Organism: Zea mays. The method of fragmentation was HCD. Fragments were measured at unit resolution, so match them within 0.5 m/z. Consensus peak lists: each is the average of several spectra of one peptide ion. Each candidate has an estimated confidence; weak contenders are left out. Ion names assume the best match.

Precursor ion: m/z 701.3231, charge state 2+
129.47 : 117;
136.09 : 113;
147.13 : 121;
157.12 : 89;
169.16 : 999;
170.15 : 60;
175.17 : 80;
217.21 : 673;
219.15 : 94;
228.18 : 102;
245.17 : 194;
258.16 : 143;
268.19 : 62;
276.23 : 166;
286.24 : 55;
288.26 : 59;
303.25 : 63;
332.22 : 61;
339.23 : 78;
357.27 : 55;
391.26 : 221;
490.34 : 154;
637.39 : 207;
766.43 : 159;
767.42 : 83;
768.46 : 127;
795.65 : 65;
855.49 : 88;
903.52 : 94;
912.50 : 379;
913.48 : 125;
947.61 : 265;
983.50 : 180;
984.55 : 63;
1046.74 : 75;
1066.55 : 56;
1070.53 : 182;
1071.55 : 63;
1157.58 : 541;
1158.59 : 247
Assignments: y1 147.13; y2 276.23; y3 391.26; y5 637.39; y6 768.46; y7 855.49; y8 912.50; y9 983.50; y10 1070.53; y11 1157.58; b2 245.17; b3 332.22; y2-H2O 258.16; b2-NH3 228.18; a2 217.21; y4 or b5 490.34; y8 isotope 913.48; y9 isotope 984.55; y10 isotope 1071.55; y11 isotope 1158.59
Call: LMSSAGSMFVDEK (prob. 99%)
Mods: none; Explained intensity: 60%; Cleavages seen: 10 of 12